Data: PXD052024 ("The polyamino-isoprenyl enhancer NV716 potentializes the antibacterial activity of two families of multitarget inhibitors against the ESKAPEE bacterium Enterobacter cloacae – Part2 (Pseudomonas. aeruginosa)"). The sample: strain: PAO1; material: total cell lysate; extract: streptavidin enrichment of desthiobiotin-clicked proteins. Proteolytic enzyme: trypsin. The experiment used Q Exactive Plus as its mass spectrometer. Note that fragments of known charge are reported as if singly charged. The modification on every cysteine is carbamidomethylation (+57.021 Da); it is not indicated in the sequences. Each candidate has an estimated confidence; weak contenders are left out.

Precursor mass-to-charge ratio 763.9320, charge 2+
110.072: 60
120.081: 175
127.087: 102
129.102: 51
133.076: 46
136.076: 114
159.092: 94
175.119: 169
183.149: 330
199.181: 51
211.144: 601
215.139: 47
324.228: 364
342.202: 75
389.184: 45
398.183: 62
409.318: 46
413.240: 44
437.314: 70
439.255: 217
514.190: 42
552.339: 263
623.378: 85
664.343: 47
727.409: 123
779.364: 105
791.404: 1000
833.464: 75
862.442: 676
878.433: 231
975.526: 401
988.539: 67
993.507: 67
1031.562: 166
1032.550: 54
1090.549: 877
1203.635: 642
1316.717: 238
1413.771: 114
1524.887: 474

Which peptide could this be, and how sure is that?
1) LPIIDIAPLYGADR	high

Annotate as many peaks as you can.
y7 at 791.40; y10 at 1090.55; y8 at 862.44; y11 at 1203.64; b2 at 211.14; y9 at 975.53; b3 at 324.23; a2 at 183.15; b5 at 552.34; y12 at 1316.72; PIID internal at 439.26; y1 at 175.12; imm. Y at 136.08; y13 at 1413.77; PIIDIA internal at 623.38; IID internal at 342.20; b4 at 437.31; a4 at 409.32; IDIA internal at 413.24

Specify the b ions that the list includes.
b2, b3, b4 and b5.

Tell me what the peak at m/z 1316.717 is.
The ion at m/z 1316.717 is y12, corresponding to the last 12 residues (IIDIAPLYGADR), charge 1+.

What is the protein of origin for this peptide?
2-oxoglutarate-dependent ethylene/succinate-forming enzyme (ALP65_00987, A0A0C7CTF3), residues 4 to 17; number of other genes with the same peptide: 6.